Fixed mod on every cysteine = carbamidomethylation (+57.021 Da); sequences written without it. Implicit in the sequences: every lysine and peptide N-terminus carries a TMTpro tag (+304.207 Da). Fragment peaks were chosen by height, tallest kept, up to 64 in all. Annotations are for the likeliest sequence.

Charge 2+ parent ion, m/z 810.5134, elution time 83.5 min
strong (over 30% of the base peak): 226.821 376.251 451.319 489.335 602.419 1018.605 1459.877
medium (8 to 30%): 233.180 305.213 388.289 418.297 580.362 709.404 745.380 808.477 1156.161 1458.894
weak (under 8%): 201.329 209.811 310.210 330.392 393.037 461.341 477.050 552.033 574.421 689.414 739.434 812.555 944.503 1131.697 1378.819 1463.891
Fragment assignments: 451.319 y1+, 580.362 y2+, 709.404 y3+, 808.477 y4+, 1018.605 y6+, 1131.697 y7+, 376.251 b1+, 489.335 b2+, 602.419 b3+, 812.555 b5+, 461.341 a2+, 574.421 a3+, 310.210 internal PLV, 305.213 whole tag
Candidate sequences:
1) ALLPLVEEK	very strong, 99%
Mods: only the fixed ones; Chemical formula: C63[13C]14H132N12[15N]4O20; Theoretical neutral mass: 1619.0155 Da; Explained intensity: 55%; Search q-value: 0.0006; Residues the ladder does not order: P4-L5

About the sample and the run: Protein cleavage by trypsin. Measured on Orbitrap Fusion Lumos.